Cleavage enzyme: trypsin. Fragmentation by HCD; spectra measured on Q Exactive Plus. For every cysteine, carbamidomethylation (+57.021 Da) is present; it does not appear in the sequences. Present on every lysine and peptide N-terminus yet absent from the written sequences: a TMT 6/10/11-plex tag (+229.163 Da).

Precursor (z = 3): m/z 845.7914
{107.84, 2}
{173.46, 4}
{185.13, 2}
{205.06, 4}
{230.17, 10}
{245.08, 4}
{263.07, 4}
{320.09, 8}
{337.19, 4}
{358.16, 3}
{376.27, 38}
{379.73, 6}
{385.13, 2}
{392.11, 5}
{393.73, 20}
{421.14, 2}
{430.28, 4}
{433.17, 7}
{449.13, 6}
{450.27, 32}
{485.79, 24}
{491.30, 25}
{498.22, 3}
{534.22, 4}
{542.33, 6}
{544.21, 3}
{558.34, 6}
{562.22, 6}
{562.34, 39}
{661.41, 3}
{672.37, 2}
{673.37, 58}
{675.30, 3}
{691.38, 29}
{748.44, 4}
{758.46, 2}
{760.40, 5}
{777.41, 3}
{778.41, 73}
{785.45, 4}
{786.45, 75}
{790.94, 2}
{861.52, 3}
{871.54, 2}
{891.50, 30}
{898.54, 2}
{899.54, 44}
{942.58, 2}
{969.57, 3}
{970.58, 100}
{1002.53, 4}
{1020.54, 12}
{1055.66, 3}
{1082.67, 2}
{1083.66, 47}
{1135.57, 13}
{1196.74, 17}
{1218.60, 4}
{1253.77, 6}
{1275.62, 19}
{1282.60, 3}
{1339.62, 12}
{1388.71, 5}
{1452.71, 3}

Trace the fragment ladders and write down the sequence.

Taking the precursor at m/z 845.7914 with its charge of 3+, we get a neutral mass of 2534.352 Da.

In the y series, reading runs from the C-terminus and begins at water plus a proton (19.018):
y1 376.27: +357.25 = K(+229.16)
y2 491.30: +115.03 = D
y3 562.34: +71.04 = A
y4 691.38: +129.04 = E
y5 778.41: +87.03 = S
y6 891.50: +113.09 = L/I
y7 1020.54: +129.04 = E
y8 1135.57: +115.03 = D
y9 1282.60: +147.03 = M(+15.99)
y10 1339.62: +57.02 = G
y11 1452.71: +113.09 = L/I
What is left from the last y ion to MH+: 1082.65 = an open gap

Reading the b ions from the N-terminus, with a proton (1.007) as the start:
b2 430.28: +429.27 = perhaps L/I + S, or T + V, after taking off the terminal +229.16 (order unknown)
b3 558.34: +128.06 = Q
b4 673.37: +115.03 = D
b5 786.45: +113.08 = L/I
b6 899.54: +113.09 = L/I
b7 970.58: +71.04 = A
b8 1083.66: +113.08 = L/I
b9 1196.74: +113.08 = L/I
b10 1253.77: +57.03 = G

Reading, N- to C-terminus: (429.27 Da)QDLLALLGM[Oxidation]DELSEADK (unresolved stretches are given as masses). Read L as L or I.

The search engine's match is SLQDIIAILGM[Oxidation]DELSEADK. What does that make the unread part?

[TMT6plex]-SL weighs 429.279, for the gap of 429.27.
Total: 2534.356 Da calculated, 2534.352 Da from the precursor.

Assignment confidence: confident
Labelled peaks: 185.13 -> internal IA, 205.06 -> internal GM[Oxidation], 230.17 -> whole tag, 245.08 -> internal DE, 263.07 -> internal M[Oxidation]D, 320.09 -> internal GM[Oxidation]D, 337.19 -> y4-H2O++, 358.16 -> internal DEL, 376.27 -> y1, 392.11 -> internal M[Oxidation]DE, 430.28 -> b2, 433.17 -> internal LGM[Oxidation]D, 449.13 -> internal GM[Oxidation]DE, 491.30 -> y2, 558.34 -> b3, 562.34 -> y3, 673.37 -> b4, 691.38 -> y4, 758.46 -> a5, 760.40 -> y5-H2O, 778.41 -> y5, 786.45 -> b5, 871.54 -> a6, 891.50 -> y6, 899.54 -> b6, 942.58 -> a7, 970.58 -> b7, 1002.53 -> y7-H2O, 1020.54 -> y7, 1055.66 -> a8, 1083.66 -> b8, 1135.57 -> y8, 1196.74 -> b9, 1218.60 -> y9-CH4SO, 1253.77 -> b10, 1275.62 -> y10-CH4SO, 1282.60 -> y9, 1339.62 -> y10, 1388.71 -> y11-CH4SO, 1452.71 -> y11